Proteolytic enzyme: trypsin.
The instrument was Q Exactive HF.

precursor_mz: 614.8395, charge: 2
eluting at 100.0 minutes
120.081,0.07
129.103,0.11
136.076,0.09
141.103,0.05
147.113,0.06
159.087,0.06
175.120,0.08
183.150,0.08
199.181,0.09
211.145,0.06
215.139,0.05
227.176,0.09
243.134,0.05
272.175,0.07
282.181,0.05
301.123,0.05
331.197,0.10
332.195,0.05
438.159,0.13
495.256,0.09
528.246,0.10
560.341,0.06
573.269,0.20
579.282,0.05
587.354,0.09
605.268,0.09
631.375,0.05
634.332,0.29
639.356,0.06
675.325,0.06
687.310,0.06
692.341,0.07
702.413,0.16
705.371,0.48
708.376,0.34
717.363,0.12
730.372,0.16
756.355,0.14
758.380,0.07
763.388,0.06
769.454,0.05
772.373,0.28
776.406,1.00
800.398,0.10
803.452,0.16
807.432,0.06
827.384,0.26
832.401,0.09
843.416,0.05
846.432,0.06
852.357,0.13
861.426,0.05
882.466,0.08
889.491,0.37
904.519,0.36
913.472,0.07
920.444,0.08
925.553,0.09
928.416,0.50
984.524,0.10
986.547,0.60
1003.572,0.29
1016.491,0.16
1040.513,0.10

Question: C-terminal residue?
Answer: Arginine, R.

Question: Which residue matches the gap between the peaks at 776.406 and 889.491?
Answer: Gap: 113.085 | Match: leucine or isoleucine (L/I) | Residue mass: 113.084

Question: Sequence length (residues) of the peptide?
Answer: A total of 12 residues.

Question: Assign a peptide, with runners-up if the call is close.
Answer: {"LEPLAAGSAFPR": "99%"}

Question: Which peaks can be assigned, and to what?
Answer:
imm F	120.081
y1	175.120
a2	215.139
b2	243.134
y2	272.175
PLA internal	282.181
y6	634.332
y7	705.371
y8	776.406
y9	889.491
y10	986.547

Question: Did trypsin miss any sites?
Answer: The peptide contains none.